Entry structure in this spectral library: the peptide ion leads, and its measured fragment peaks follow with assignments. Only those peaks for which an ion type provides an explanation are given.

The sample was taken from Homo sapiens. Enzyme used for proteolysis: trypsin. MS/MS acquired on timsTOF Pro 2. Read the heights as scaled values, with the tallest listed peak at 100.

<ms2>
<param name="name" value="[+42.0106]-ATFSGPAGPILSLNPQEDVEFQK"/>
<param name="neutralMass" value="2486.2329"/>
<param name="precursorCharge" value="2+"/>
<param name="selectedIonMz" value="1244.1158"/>
<mass_to_charge>488.2120 506.2340 551.2850 674.3250 731.3340 765.3800 941.4910 1020.0220 1054.5610 1119.5229 1233.5540 1433.6940 1982.0250 2126.0559 2256.0991 2273.1331</mass_to_charge>
<i>22 22 10 34 71 25 86 29 25 100 67 10 78 19 29 31</i>
<annotation>"b5-18" "b5" "y4" "b7" "b8" "y6" "b10" "y19^2+" "b11" "y9" "y10" "y12" "y18" "y20" "y21-17" "y21"</annotation>
</ms2>
Confidence: 99%

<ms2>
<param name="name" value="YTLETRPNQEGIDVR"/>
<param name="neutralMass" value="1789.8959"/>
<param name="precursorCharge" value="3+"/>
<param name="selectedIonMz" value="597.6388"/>
<mass_to_charge>265.1180 274.1870 344.1810 559.3220 591.6340 608.2940 634.3310 1166.5940 1284.6689 1413.7080 1509.7700 1526.7820 1627.8311</mass_to_charge>
<i>6 4 2 7 2 2 2 2 29 36 8 100 39</i>
<annotation>"b2" "y2" "int TLE" "y5" "parent-18^3+" "b5" "y11-17^2+" "y10-17" "y11" "y12" "y13-17" "y13" "y14"</annotation>
</ms2>
Confidence: 99%